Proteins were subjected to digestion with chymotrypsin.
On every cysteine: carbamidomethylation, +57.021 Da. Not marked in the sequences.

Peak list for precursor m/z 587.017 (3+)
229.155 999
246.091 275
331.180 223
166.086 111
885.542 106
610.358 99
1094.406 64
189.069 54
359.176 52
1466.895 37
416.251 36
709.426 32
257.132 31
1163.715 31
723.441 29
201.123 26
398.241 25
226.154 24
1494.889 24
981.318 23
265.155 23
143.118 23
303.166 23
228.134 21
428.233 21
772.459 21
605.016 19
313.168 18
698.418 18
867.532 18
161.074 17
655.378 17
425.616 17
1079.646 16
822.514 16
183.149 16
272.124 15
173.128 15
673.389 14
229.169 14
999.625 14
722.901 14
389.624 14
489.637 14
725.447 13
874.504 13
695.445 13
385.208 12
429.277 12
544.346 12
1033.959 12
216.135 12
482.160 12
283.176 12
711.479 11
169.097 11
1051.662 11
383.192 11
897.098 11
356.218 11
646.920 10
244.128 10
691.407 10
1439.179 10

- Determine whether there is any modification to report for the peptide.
  No.

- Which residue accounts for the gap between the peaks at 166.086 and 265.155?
  It works out to 99.069, which fits valine (V) (residue mass 99.068).

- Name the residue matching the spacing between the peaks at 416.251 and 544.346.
  Difference 128.095, in line with lysine (K) (residue mass 128.095).

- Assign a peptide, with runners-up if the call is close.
  SSKIKEVLPKLDGVVF
Probability: 0.99

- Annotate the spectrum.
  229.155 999 ?
246.091 275 ?
331.180 223 ?
166.086 111 y1
885.542 106 b8
610.358 99 ?
1094.406 64 ?
189.069 54 ?
359.176 52 ?
1466.895 37 a14
416.251 36 b4
709.426 32 ?
257.132 31 ?
1163.715 31 ?
723.441 29 ?
201.123 26 ?
398.241 25 b4-H2O
226.154 24 ?
1494.889 24 b14
981.318 23 ?
265.155 23 y2
143.118 23 ?
303.166 23 b3
228.134 21 ?
428.233 21 ?
772.459 21 b7
605.016 19 ?
313.168 18 ?
698.418 18 b13^2+
867.532 18 b8-H2O
161.074 17 ?
655.378 17 b6-H2O
425.616 17 ?
1079.646 16 ?
822.514 16 ?
183.149 16 ?
272.124 15 ?
173.128 15 ?
673.389 14 b6
229.169 14 ?
999.625 14 ?
722.901 14 ?
389.624 14 ?
489.637 14 ?
725.447 13 ?
874.504 13 y8
695.445 13 ?
385.208 12 ?
429.277 12 ?
544.346 12 b5
1033.959 12 ?
216.135 12 ?
482.160 12 ?
283.176 12 ?
711.479 11 ?
169.097 11 ?
1051.662 11 ?
383.192 11 ?
897.098 11 ?
356.218 11 ?
646.920 10 ?
244.128 10 ?
691.407 10 ?
1439.179 10 ?

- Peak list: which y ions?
  y1, y2 and y8.